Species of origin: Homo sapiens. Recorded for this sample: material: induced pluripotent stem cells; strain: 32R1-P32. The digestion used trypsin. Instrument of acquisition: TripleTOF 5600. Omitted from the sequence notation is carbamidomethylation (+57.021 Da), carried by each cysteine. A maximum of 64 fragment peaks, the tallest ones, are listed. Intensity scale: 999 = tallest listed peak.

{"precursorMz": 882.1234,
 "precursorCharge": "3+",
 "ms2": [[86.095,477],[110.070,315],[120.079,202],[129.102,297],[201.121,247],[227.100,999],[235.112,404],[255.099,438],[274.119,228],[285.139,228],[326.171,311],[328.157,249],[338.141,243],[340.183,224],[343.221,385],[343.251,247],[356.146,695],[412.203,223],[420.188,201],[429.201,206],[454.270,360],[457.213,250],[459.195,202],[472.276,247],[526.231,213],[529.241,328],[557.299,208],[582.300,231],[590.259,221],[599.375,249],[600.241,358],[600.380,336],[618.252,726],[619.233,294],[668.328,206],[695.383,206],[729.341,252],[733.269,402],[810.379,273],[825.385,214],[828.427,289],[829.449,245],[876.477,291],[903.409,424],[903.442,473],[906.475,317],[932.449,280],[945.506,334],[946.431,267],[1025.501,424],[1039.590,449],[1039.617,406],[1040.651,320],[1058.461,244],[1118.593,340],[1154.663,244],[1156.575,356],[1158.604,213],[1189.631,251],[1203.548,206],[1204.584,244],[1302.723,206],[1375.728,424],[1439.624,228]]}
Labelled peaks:
- Imm-L/I, 86.095
- b10-H2O, 1025.501
- y4-H2O, 454.270
- b11, 1156.575
- y9, 1118.593
- y1-H2O, 129.102
- y7, 876.477
- b8, 828.427
- b7, 729.341
- y10, 1189.631
- b2, 201.121
- y4, 472.276
Candidate: ISVNSNNVQSLLDAANQYQIEPVK [90%]
Monoisotopic mass: 2643.3504 Da; Error: -0.8 ppm; Intensity explained: 19%; Bond coverage: 8 of 23; Protein: Kelch-like protein 7 (KLHL7, Q8IXQ5); Location: 107-130; Organism: Homo sapiens; Order not shown by the fragments: I1-S2, V3-N7, Q9-L11, L12-A14, N16-Q17, Y18-I20, E21-K24